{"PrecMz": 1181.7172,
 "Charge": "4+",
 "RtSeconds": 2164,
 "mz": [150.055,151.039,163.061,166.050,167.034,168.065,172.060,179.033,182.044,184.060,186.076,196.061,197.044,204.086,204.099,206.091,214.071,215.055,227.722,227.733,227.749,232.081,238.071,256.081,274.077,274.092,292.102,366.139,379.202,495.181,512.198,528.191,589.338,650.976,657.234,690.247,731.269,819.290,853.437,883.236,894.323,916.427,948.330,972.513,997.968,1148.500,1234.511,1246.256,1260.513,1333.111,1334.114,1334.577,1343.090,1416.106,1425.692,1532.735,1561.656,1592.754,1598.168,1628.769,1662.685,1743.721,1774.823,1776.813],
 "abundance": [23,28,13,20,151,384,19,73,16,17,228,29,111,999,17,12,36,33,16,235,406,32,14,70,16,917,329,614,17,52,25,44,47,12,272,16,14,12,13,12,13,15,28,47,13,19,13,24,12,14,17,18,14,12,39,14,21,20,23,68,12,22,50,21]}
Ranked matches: {"N[+3298.1534]ESLETYPLTMK": "good, 90%"}
Modifications: an N-glycan of composition HexNAc5Hex6Fuc1NeuAc4 on N1
Precursor mass error: +0.1 ppm
Bond coverage: 3 of 11
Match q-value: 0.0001
Residues the ladder does not order: N1-E5, T6-Y7, P8-L9, T10-K12
Assignments: 379.202 -> y3, 589.338 -> y5, 853.437 -> y7, 168.065 -> ox HexNAc-2H2O, 186.076 -> ox HexNAc-H2O, 204.086 -> ox HexNAc, 274.092 -> ox NeuAc-H2O, 292.102 -> ox NeuAc, 366.139 -> ox HexHexNAc, 512.198 -> ox HexHexNAcFuc, 528.191 -> ox Hex2HexNAc, 657.234 -> ox HexHexNAcNeuAc, 916.427 -> Y2²⁺, 1425.692 -> Y0, 1628.769 -> Y1, 1774.823 -> Y1+Fuc

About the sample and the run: Proteins were cut into peptides with trypsin. MS2 fragmentation method: HCD.